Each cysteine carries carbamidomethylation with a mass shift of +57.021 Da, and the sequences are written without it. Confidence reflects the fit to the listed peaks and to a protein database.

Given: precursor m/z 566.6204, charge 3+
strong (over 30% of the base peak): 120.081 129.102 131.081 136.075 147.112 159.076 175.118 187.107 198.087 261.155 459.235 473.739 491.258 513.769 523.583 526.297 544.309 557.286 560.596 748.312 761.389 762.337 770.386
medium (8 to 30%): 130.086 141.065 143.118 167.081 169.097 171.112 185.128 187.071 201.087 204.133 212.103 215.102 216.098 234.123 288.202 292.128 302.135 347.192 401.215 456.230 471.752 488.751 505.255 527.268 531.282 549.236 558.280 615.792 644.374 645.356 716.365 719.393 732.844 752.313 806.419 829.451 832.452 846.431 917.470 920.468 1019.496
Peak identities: {"y1-18": 129.102, "y1-17": 130.086, "y3^2": 131.081, "b2-18": 141.065, "y1": 147.112, "b2": 159.076, "y2-17": 187.107, "y2": 204.133, "b3-18": 212.103, "y3": 261.155, "y6": 544.309, "y7": 645.356, "y16-18^2": 761.389, "y16^2": 770.386}
Matches: {"ASATAHIGETNTP[+15.9949]GLGGK": 0.40}

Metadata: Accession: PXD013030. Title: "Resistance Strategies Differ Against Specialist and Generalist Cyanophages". Sample details: organism: Synechococcus; treatment: cyanophage infection. The protein sample was treated with trypsin for digestion. These are HCD spectra acquired on Q Exactive.